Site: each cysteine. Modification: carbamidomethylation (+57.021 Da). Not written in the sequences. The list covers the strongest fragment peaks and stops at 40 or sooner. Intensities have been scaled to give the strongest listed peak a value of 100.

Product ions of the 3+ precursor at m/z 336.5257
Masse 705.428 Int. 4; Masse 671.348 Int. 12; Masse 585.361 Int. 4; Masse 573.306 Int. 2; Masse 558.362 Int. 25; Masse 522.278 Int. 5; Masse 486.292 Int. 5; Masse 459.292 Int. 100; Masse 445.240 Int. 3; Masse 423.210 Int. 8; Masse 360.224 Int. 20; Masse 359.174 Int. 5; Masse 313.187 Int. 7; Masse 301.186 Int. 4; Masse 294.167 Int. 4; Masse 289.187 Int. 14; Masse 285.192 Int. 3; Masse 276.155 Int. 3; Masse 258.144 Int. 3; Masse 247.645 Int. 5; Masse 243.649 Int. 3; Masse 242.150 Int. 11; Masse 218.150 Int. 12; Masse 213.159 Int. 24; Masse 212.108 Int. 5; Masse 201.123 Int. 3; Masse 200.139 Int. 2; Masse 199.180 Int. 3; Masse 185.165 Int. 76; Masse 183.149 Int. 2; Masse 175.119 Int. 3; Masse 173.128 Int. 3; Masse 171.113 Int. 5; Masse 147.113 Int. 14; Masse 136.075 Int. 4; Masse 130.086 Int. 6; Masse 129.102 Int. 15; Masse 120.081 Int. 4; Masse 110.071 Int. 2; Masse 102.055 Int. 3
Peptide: RHEVPIEK (prob. 90%)
PTMs: none
Bond coverage: 5 of 7
Ion assignments: y1-H2O 129.102, y1 147.113, b3 423.210, y1-NH3 130.086, b4 522.278, y4 486.292, b3++ 212.108, b2 294.167, y5 585.361, y2-H2O 258.144, y2 276.155, imm(E) 102.055, y4++ 243.649, imm(H) 110.071

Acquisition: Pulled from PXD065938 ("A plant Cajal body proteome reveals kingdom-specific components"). The sample was taken from Nicotiana benthamiana. Sample details: material: leaf nuclear fractions and isolated Cajal bodies; extract: fluorescence-activated sorted nuclei and particles, crosslink reversed; method: label-free, Orbitrap Exploris 480, top20 HCD; pooled peak list. The protease here was trypsin. Note that fragments of known charge are reported as if singly charged.